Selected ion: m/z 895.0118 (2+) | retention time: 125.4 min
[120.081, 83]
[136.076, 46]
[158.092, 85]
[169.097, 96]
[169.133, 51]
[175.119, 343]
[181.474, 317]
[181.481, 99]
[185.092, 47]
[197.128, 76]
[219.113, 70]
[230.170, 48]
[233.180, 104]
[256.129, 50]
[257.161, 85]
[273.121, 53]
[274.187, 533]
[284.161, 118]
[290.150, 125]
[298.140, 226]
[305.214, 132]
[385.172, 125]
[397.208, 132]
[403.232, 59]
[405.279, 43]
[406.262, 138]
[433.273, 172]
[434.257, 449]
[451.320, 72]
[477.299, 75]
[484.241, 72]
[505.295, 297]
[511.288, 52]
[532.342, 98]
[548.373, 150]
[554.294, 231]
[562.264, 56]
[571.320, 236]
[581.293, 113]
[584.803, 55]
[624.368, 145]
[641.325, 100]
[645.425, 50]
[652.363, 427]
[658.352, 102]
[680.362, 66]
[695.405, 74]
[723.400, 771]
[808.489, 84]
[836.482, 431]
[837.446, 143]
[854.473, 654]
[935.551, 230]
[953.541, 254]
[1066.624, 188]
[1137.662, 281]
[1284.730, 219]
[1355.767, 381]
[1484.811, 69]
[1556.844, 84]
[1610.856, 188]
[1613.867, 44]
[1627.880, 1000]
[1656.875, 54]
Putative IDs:
* [TMTpro]-EAFAIVPVSPAEVR: 99%
Mass error: -0.9 ppm; Bonds covered: 11 of 13; Measured neutral mass: 1788.009 Da
Identified fragments: 120.081 imm(F) | 158.092 y1-NH3 | 169.097 internal PA | 169.133 internal VP-CO | 175.119 y1 | 185.092 internal SP | 197.128 internal VP | 219.113 internal AF | 256.129 internal SPA | 257.161 y2-NH3 | 274.187 y2 | 284.161 internal PVS | 290.150 internal AFA | 298.140 internal PAE | 305.214 tag ion | 385.172 internal SPAE | 397.208 internal PAEV | 403.232 y3 | 406.262 a1 | 434.257 b1 | 477.299 a2 | 505.295 b2 | 554.294 y5-NH3 | 571.320 y5 | 581.293 internal PVSPAE | 624.368 a3 | 641.325 y6-NH3 | 652.363 b3 | 658.352 y6 | 695.405 a4 | 723.400 b4 | 808.489 a5 | 836.482 b5 | 837.446 y8-NH3 | 854.473 y8 | 935.551 b6 | 953.541 y9 | 1066.624 y10 | 1137.662 y11 | 1284.730 y12 | 1355.767 y13

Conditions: The study covers Homo sapiens and Mus musculus. Urea lysis, reduction and alkylation, methanol-chloroform precipitation, Lys-C/trypsin digestion, TMTpro 16-plex labelling, high-pH reverse-phase fractionation into 20 pooled fractions, LC-MS/MS on an Orbitrap Eclipse. Recorded for this sample: run type: fraction series; material: hippocampus; tmt channels: wild type and Crbn knockout mice (4 each); fraction: 10. Enzyme used for proteolysis: trypsin. Fragmentation: HCD; instrument: Orbitrap Eclipse.